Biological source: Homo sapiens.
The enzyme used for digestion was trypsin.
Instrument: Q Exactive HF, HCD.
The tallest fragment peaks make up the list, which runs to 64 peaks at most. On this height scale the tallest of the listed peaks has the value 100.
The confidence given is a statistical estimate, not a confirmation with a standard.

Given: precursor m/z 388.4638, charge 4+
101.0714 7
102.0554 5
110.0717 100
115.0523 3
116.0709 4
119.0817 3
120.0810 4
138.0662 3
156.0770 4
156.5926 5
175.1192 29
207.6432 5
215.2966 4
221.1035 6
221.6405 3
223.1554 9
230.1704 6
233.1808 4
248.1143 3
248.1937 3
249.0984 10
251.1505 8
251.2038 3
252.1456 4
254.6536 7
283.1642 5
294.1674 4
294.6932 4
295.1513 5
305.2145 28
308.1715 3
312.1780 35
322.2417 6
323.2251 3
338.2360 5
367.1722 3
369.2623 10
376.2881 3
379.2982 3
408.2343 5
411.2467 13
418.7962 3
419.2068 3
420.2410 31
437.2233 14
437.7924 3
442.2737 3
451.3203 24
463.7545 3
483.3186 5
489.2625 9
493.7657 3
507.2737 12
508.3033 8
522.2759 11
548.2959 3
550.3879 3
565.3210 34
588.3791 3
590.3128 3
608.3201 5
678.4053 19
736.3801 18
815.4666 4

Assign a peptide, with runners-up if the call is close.
(tmtpro)-N(deam)STQHLGPVHR
ID confidence: secure, 99%

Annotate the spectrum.
- 101.0714: imm. Q
- 110.0717: imm. H
- 156.5926: y2 2+
- 175.1192: y1
- 223.1554: HL-CO internal
- 251.1505: HL internal
- 254.6536: y4 2+
- 283.1642: y5 2+
- 294.1674: y2-H2O
- 295.1513: y2-NH3
- 305.2145: tag ion
- 308.1715: HLG internal
- 312.1780: y2
- 367.1722: TQH internal
- 408.2343: y7 2+
- 411.2467: y3
- 420.2410: b1
- 437.2233: b5 2+
- 463.7545: y8-NH3 2+
- 489.2625: b2-H2O
- 493.7657: b6 2+
- 507.2737: b2
- 508.3033: y4
- 522.2759: b7 2+
- 548.2959: y5-NH3
- 565.3210: y5
- 590.3128: b3-H2O
- 608.3201: b3
- 678.4053: y6
- 736.3801: b4
- 815.4666: y7